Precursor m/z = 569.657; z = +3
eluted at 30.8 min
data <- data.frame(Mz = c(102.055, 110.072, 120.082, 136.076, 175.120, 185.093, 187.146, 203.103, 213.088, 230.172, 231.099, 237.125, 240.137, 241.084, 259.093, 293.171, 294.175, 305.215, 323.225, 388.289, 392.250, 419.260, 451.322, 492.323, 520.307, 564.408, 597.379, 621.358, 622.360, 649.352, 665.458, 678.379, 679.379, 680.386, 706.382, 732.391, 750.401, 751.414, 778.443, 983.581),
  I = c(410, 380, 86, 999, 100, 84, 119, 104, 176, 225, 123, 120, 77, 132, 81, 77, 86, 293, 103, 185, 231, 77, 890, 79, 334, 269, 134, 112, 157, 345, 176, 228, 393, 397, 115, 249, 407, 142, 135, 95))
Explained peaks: y(1) +K(tmtpro) at 451.32 | y(2) +L at 564.41 | y(3) +T at 665.46 | b(1) +(tmtpro)-S at 392.25 | b(2) +Q at 520.31 | b(3) +E at 649.35 | b(4) +T at 750.40 | b(4)-18 at 732.39 | a(3) at 621.36 | internal-ET-28 at 203.10 | internal-ET-18 at 213.09 | internal-ET at 231.10 | Imm-E at 102.06 | Imm-Y at 136.08 | whole tag at 305.22
Proposed peptide: (tmtpro)-SQETYETLK(tmtpro) (confidence 99%)
Theoretical neutral mass: 1705.9384 Da; Matched intensity: 57%; From protein: High affinity immunoglobulin epsilon receptor subunit gamma (Fcer1g, P20491); Protein's organism: Mus musculus

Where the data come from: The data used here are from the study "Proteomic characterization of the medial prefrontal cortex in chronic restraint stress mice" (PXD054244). The sample was taken from Mus musculus. Conditions of this sample: material: medial prefrontal cortex. Enzyme: trypsin. The mass spectrometer used for acquisition was Orbitrap Fusion Lumos.